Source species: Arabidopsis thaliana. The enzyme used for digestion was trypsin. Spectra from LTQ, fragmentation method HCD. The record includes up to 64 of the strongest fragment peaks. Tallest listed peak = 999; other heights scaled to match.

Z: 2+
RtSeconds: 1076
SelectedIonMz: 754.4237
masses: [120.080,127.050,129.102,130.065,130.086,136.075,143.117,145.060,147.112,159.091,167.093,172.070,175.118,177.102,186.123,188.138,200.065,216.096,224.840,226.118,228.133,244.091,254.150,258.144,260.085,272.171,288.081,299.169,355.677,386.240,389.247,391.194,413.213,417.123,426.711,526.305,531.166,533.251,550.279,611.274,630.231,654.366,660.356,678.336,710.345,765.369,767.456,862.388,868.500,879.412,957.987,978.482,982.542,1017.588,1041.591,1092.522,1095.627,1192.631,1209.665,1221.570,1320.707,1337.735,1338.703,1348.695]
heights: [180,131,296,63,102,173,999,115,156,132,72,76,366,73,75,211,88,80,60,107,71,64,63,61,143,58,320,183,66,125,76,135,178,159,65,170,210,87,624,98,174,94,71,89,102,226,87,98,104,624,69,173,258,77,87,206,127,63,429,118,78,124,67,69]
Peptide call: (cam)-IQNLNTLQHTLR, probability 0.85; or another sequence or form, probability 0.15
Modifications: carbamidomethylation on the N-terminus; Chemical formula: C64H110N22O20; Mass error: +4.1 ppm; Explained intensity: 34%; Bond coverage: 10 of 11; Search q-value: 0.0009
Fragment ions: 143.117 (a1); 1209.665 (y10); 175.118 (y1); 982.542 (b8); 299.169 (b2); 413.213 (b3); 526.305 (b4); 1095.627 (y9); 1337.735 (y11); 868.500 (y7); 654.366 (y5); 767.456 (y6); 1320.707 (y11-NH3); 389.247 (y3); 660.356 (y11-H2O²⁺); 1192.631 (y10-NH3)